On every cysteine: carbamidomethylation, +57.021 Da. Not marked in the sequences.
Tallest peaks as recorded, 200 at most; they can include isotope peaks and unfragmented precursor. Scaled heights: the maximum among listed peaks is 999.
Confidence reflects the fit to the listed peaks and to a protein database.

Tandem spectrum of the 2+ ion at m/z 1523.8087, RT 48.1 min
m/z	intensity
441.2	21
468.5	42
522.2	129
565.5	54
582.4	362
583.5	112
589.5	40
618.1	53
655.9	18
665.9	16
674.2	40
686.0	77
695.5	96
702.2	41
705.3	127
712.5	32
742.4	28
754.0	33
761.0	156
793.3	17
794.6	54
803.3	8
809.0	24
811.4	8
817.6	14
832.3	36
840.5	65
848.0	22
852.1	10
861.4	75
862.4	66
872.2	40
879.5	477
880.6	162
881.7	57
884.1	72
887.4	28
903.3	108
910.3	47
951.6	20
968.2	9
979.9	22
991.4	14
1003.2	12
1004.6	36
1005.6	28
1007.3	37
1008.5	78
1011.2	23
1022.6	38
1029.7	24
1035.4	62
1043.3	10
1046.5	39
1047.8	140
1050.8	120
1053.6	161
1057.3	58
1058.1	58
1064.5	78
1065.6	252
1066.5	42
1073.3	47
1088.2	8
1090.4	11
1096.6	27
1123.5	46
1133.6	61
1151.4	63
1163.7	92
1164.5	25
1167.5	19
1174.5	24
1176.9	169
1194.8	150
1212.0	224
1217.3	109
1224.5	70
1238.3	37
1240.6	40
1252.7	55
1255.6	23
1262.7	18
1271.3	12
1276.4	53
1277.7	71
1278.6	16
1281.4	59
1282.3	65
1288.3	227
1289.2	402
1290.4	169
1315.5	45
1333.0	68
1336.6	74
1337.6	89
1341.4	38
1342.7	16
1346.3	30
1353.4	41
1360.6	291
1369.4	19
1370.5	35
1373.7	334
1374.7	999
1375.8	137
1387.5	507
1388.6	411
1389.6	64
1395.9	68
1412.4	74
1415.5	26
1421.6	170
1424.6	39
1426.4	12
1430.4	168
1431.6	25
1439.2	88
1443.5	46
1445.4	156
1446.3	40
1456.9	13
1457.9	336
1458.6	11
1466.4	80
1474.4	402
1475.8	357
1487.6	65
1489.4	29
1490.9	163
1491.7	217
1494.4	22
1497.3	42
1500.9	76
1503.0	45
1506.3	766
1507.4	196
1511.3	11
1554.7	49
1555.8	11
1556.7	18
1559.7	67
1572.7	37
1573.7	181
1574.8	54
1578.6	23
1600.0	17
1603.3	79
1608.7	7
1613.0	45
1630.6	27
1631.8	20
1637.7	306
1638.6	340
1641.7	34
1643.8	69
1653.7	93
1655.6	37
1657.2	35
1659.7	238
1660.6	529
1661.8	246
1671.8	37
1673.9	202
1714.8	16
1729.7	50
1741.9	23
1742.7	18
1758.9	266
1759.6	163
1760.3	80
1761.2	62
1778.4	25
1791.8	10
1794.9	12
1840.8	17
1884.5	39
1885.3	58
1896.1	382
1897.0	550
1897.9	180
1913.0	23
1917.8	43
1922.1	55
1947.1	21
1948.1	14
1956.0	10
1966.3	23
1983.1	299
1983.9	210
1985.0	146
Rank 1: VASVESSSGEAFHVGKTPIVGQPSIPGGPVR
Certainty: 99%
Modifications: none; Precursor error: +4.8 ppm; Intensity explained: 29%; Cleavages seen: 10 of 30; Precursor neutral mass: 3045.603 Da
What each peak is: 582.4 -> y6+; 695.5 -> y7+ +I; 879.5 -> y9+ +PS; 1064.5 -> y11+ +GQ; 1163.7 -> y12+ +V; 1373.7 -> y14+ +PI; 1659.7 -> y17+ +GKT; 1758.9 -> y18+ +V; 1896.1 -> y19+ +H; 1151.4 -> b12+; 1288.3 -> b13+ +H; 1387.5 -> b14+ +V; 1572.7 -> b16+ +GK; 1673.9 -> b17+ +T; 1983.1 -> b20+ +PIV; 861.4 -> y9-H2O+; 1046.5 -> y11-H2O+; 1741.9 -> y18-NH3+; 1554.7 -> b16-H2O+; 1123.5 -> a12+; 1474.4 -> y30++ or y15+; 583.5 -> y6+ isotope; 880.6 -> y9+ isotope; 1388.6 -> b14+ isotope; 1555.8 -> b16-H2O+ isotope; 1742.7 -> y18-NH3+ isotope; 1897.0 -> y19+ isotope

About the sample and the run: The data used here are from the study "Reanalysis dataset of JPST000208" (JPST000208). The sample analysed here came from Homo sapiens. Recorded for this sample: material: cultured cells; health: colorectal cancer; mixed cell lines: SW480 (non-metastatic) and SW620 (metastatic). Proteins were subjected to digestion with trypsin. The instrument in this experiment was LTQ Orbitrap Velos. The fragment scans are low resolution (about ±0.5 m/z).